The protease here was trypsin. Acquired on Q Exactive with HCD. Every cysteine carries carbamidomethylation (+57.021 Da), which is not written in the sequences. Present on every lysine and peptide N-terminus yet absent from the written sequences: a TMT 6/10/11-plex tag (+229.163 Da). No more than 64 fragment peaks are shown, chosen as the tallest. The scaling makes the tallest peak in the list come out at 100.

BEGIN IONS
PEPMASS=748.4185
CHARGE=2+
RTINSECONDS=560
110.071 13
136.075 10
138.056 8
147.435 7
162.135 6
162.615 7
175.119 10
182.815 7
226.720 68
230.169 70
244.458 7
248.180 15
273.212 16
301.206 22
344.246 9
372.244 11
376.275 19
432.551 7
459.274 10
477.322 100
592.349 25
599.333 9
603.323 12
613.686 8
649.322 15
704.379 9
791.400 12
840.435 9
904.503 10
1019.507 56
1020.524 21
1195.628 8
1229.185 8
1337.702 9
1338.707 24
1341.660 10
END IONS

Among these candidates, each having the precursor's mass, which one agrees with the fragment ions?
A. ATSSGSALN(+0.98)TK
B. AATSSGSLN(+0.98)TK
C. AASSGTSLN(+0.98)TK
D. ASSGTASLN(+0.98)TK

The answer is C. b and y ions matched: 8 for A, 10 for B, 12 for C and 9 for D.

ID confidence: firm, 99%
Fragment matches:
mz,ion
477.322,y2
230.169,intact tag
1019.507,b9
592.349,y3
301.206,b1
1020.524,y8-NH3
376.275,y1
273.212,a1
603.323,b5
791.400,b7
372.244,b2
459.274,b3
904.503,b8
344.246,a2
704.379,b6
1195.628,y10